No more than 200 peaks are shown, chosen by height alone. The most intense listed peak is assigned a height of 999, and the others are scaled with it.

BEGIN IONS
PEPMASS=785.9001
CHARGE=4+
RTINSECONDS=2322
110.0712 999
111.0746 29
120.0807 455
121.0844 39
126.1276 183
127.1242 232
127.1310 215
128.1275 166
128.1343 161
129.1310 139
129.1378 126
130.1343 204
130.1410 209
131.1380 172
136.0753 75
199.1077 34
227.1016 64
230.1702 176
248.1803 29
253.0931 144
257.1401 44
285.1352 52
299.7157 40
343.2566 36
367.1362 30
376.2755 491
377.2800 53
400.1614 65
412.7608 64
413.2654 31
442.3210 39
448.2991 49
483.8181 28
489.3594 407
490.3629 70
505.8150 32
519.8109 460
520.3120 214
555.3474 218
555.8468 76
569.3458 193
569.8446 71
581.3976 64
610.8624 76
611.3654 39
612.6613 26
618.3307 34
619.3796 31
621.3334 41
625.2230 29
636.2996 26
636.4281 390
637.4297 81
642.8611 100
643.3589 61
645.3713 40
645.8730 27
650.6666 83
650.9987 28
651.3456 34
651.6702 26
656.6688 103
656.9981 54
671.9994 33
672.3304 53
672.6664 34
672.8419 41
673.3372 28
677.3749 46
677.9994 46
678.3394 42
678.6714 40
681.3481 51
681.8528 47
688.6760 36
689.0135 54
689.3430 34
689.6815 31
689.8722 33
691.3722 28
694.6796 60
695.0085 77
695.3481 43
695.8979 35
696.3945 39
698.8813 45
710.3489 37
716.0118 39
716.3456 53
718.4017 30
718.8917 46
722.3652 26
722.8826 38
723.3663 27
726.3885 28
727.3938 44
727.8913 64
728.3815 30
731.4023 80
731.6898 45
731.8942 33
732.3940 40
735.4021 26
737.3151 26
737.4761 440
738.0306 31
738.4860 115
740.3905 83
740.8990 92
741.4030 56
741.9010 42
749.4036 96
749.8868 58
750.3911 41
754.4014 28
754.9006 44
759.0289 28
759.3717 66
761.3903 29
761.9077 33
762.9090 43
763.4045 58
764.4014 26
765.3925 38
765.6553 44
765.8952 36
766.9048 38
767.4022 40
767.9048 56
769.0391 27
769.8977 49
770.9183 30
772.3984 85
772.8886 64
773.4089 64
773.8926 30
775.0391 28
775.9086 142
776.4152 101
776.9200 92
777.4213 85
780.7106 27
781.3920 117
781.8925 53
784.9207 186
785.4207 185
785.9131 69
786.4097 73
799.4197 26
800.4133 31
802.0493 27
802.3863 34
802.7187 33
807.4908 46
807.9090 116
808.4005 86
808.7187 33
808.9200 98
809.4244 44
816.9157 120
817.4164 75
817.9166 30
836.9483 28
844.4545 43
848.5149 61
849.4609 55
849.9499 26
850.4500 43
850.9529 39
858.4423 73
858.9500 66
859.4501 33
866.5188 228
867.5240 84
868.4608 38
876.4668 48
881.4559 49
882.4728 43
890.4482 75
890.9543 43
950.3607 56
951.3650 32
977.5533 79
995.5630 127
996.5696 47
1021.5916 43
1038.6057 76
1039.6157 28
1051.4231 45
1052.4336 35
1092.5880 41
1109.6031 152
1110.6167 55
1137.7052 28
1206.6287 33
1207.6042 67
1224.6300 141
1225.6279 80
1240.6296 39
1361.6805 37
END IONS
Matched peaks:
  376.2755 y1
  489.3594 y2
  636.4281 y3
  737.4761 y4
  866.5188 y5
  995.5630 y6
  1109.6031 y7
  1224.6300 y8
  1361.6805 y9
  681.3481 y9(2+)
  343.2566 b1
  442.3210 b2
  299.7157 b3(2+)
  412.7608 b5(2+)
  1038.6057 b7
  519.8109 b7(2+)
  569.3458 b8(2+)
  781.3920 b11(2+)
  816.9157 b12(2+)
  890.4482 b13(2+)
  677.9994 b15(3+)
  716.0118 b16(3+)
  759.0289 b17(3+)
  802.0493 b18(3+)
  848.5149 y5-H2O
  977.5533 y6-H2O
  1092.5880 y7-NH3
  1206.6287 y8-H2O
  1207.6042 y8-NH3
  672.8419 y9-NH3(2+)
  581.3976 b3-NH3
  807.4908 b5-NH3
  1021.5916 b7-NH3
  722.3652 b10-NH3(2+)
  772.3984 b11-H2O(2+)
  772.8886 b11-NH3(2+)
  807.9090 b12-H2O(2+)
  808.4005 b12-NH3(2+)
  199.1077 internal PE-CO
  227.1016 internal PE
  253.0931 internal HD
  257.1401 internal FH-CO
  285.1352 internal FH
  367.1362 internal HDN
  400.1614 internal FHD
  110.0712 imm(H)
  120.0807 imm(F)
  230.1702 tag ion
  126.1276 reporter ion
  127.1242 reporter ion
  127.1310 reporter ion
  128.1275 reporter ion
  128.1343 reporter ion
  129.1310 reporter ion
  129.1378 reporter ion
  130.1343 reporter ion
  130.1410 reporter ion
  131.1380 reporter ion
  111.0746 imm(H) isotope
  121.0844 imm(F) isotope
  377.2800 y1 isotope
  413.2654 b5(2+) isotope
  490.3629 y2 isotope
  520.3120 b7(2+) isotope
  569.8446 b8(2+) isotope
  637.4297 y3 isotope
  673.3372 y9-NH3(2+) isotope
  678.3394 b15(3+) isotope
  678.6714 b15(3+) 2nd isotope
  681.8528 y9(2+) isotope
  716.3456 b16(3+) isotope
  738.4860 y4 isotope
  781.8925 b11(2+) isotope
  802.3863 b18(3+) isotope
  802.7187 b18(3+) 2nd isotope
  817.4164 b12(2+) isotope
  817.9166 b12(2+) 2nd isotope
  867.5240 y5 isotope
  890.9543 b13(2+) isotope
  996.5696 y6 isotope
  1039.6157 b7 isotope
  1225.6279 y8 isotope
Assignment: (tmt)-LVRPEVDVM(diox)C(cam)TAFHDNEETFLK(tmt)
Estimated probability: 0.85
Also possible: none
PTMs: a TMT 6/10/11-plex tag on the N-terminus, dioxidation on M9, carbamidomethylation on C10 and a TMT 6/10/11-plex tag on K22
Calculated mass: 3139.5724 Da
Error: -0.4 ppm
Cleavages seen: 17 of 21
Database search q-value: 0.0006
Protein match: Albumin (ALB, P02768)
Protein positions: 139-160
Species: Homo sapiens
Measured neutral mass: 3139.571 Da

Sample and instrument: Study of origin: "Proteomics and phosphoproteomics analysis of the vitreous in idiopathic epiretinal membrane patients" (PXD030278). Taxonomy: Homo sapiens. The peptides come from proteins digested with trypsin. MS instrument: Orbitrap Exploris 480 | fragmentation: HCD.